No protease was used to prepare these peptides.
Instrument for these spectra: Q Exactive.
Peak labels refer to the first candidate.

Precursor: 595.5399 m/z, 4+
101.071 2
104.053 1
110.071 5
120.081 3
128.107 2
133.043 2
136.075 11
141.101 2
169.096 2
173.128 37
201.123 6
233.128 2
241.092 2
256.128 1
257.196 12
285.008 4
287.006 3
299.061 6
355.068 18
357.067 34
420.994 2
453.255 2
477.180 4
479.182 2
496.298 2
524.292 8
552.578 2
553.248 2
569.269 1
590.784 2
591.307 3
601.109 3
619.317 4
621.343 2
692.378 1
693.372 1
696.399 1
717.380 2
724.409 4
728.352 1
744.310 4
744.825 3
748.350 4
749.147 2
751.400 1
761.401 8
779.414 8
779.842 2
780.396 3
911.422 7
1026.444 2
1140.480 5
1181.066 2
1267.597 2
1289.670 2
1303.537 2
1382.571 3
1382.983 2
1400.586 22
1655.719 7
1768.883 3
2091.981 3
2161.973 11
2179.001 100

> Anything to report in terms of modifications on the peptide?
No, nothing to report.

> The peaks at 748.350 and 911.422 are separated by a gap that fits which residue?
The spacing of 163.072 matches tyrosine (Y), whose residue mass is 163.063.

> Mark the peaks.
y6 = 619.32; y7 +E = 748.35; y8 +Y = 911.42; y9 +D = 1026.44; y10 +N = 1140.48; y11 +Y = 1303.54; y12 +P = 1400.59; y13 2+ +S = 744.31; y14 2+ +A = 779.84; y15 +P = 1655.72; y15 3+ = 552.58; y20 = 2179.00; b2 +SI = 201.12; b7 = 724.41; y12-H2O = 1382.57; y20-NH3 = 2161.97; a2 = 173.13; internal-AP-CO = 141.10; internal-AP = 169.10; internal-PAS = 256.13; internal-PRAQ = 453.26; internal-PRAQA = 524.29; internal-PRAQAP = 621.34; imm. Q = 101.07; imm. Y = 136.08

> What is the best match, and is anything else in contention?
SIPRAQAPASPYNDYEGRKGDS
Chance of being right: 99%

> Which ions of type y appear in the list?
y6, y7, y8, y9, y10, y11, y12, y13, y14, y15 and y20.

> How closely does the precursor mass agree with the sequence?
+2.3 ppm, based on a calculated m/z of 595.5386.

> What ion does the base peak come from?
Ion: y20. m/z: 2179.001. Corresponds to the last 20 residues (PRAQAPASPYNDYEGRKGDS), charge 1+.

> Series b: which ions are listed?
b2 and b7.